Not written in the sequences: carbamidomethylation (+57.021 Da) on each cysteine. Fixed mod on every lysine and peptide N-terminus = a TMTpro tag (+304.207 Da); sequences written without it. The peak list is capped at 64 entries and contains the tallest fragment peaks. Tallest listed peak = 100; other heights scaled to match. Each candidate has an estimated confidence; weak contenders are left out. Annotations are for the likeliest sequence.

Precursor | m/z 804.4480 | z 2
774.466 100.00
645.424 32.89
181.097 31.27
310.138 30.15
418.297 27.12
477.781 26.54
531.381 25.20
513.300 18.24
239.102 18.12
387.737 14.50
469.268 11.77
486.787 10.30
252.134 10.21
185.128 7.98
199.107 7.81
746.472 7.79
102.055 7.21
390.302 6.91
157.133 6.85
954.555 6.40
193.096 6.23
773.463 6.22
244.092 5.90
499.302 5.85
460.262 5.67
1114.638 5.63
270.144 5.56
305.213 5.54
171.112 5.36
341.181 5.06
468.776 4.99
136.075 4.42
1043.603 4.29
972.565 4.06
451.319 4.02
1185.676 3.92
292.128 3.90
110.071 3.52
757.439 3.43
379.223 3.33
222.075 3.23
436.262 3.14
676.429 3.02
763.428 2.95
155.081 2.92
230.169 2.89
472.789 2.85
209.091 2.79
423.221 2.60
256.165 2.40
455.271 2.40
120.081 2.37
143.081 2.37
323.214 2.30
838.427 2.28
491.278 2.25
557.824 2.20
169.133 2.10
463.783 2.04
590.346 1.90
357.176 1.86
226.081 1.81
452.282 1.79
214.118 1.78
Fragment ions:
239.102,y(2)+
310.138,y(3)+
423.221,y(4)+
418.297,b(1)+
531.381,b(2)+
645.424,b(3)+
774.466,b(4)+
972.565,b(6)+
1043.603,b(7)+
1114.638,b(8)+
1185.676,b(9)+
292.128,y(3)-H2O+
757.439,b(4)-NH3+
954.555,b(6)-H2O+
390.302,a(1)+
746.472,a(4)+
143.081,AA internal
157.133,AI-CO internal
171.112,PT-CO internal
181.097,PT-H2O internal
185.128,AI internal
199.107,PT internal
214.118,AAA internal
226.081,NE-H2O internal
244.092,NE internal
252.134,PTA-H2O internal
256.165,AAI internal
270.144,PTA internal
341.181,PTAA internal
357.176,INE internal
102.055,imm. E
136.075,imm. Y
305.213,tag ion
Suggested sequence: IINEPTAAAIAYG (prob. 0.99)
Modified residues: only the fixed ones | Chemical formula: C67[13C]7H119N15[15N]2O22 | Monoisotopic mass: 1606.8891 Da | Mass error: -4.8 ppm | Share of listed intensity explained: 70% | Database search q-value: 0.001 | Termini: one end was not made by the enzyme | Residues whose order the peaks leave open: P5-T6, Y12-G13

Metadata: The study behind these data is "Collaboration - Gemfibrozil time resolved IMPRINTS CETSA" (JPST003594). Source species: Homo sapiens. Sample conditions: strain: PC3; fraction: 8. Digest: trypsin. Which instrument and fragmentation? Q Exactive and HCD.